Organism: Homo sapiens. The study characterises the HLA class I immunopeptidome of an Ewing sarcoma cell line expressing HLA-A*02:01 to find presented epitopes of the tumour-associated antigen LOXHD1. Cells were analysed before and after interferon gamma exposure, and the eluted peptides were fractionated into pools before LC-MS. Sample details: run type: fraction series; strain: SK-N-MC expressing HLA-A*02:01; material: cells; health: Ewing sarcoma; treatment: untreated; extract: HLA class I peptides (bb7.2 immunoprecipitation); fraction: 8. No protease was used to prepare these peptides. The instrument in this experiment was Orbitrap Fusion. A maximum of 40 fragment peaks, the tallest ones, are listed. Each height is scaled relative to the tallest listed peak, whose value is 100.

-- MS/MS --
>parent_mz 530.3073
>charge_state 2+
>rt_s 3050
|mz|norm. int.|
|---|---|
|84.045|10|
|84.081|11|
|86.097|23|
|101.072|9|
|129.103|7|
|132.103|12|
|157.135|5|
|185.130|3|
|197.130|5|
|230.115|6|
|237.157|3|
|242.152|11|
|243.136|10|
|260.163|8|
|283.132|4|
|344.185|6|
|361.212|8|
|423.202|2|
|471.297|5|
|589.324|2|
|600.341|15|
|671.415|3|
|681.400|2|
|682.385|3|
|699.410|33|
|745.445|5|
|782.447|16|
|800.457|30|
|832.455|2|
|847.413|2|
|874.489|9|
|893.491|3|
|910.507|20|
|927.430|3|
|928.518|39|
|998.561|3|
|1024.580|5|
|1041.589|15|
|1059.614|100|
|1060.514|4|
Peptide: KTLQEVTQL
Assignment confidence: very high, 99%
Alternatives: none
Mods: none
Elemental formula: C46H82N12O16
Error: +2.7 ppm
Bond coverage: 5 of 8
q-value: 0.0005
From protein: Trifunctional enzyme subunit alpha, mitochondrial (HADHA, P40939)
Residues: 111-119
Taxon: Homo sapiens
Measured neutral mass: 1058.600 Da
Residues whose order the peaks leave open: K1-Q4
Peaks accounted for:
m/z 132.103: y1
m/z 260.163: y2
m/z 361.212: y3
m/z 589.324: y5
m/z 471.297: b4
m/z 600.341: b5
m/z 699.410: b6
m/z 800.457: b7
m/z 928.518: b8
m/z 242.152: y2-H2O
m/z 243.136: y2-NH3
m/z 344.185: y3-NH3
m/z 681.400: b6-H2O
m/z 682.385: b6-NH3
m/z 782.447: b7-H2O
m/z 910.507: b8-H2O
m/z 671.415: a6
m/z 1059.614: parent
m/z 230.115: int TQ
m/z 84.045: imm E-H2O
m/z 84.081: imm K-NH3
m/z 86.097: imm L/I
m/z 101.072: imm Q